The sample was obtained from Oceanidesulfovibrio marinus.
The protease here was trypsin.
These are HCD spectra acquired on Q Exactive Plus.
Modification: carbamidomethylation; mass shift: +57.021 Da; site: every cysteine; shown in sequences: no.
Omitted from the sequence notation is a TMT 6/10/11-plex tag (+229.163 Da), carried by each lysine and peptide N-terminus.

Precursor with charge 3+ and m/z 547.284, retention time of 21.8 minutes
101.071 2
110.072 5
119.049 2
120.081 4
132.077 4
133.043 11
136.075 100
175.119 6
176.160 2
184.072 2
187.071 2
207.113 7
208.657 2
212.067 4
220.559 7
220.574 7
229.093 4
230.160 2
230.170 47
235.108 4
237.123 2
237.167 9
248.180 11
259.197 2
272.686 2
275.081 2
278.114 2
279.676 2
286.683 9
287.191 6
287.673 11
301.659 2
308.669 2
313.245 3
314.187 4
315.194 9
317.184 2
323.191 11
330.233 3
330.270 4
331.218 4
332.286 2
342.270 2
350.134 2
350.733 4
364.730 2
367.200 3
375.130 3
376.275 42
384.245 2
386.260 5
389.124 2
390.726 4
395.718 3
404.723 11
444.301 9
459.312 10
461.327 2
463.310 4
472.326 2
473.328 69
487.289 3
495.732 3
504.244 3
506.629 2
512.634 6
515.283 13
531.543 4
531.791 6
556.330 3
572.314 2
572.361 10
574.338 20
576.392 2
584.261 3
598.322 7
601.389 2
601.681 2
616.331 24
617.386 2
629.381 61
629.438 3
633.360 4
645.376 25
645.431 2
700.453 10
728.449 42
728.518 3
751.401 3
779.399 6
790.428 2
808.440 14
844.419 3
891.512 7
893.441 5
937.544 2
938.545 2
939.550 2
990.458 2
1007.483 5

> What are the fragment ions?
m/z 376.275: y1
m/z 473.328: y2
m/z 237.167: y2 2+
m/z 633.360: y3
m/z 317.184: y3 2+
m/z 287.191: b1
m/z 384.245: b2
m/z 515.283: b3
m/z 616.331: b4
m/z 779.399: b5
m/z 893.441: b6
m/z 1007.483: b7
m/z 308.669: y3-NH3 2+
m/z 844.419: y5-NH3
m/z 504.244: y6-NH3 2+
m/z 598.322: b4-H2O
m/z 990.458: b7-NH3
m/z 259.197: a1
m/z 487.289: a3
m/z 751.401: a5
m/z 389.124: int NNC
m/z 133.043: Imm-C(cam)
m/z 136.075: Imm-Y
m/z 230.170: cleaved tag

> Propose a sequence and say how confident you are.
GPMTYNNCPK (high)

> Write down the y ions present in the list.
y1, y2 and y3.

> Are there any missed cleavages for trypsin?
Missed cleavages: none.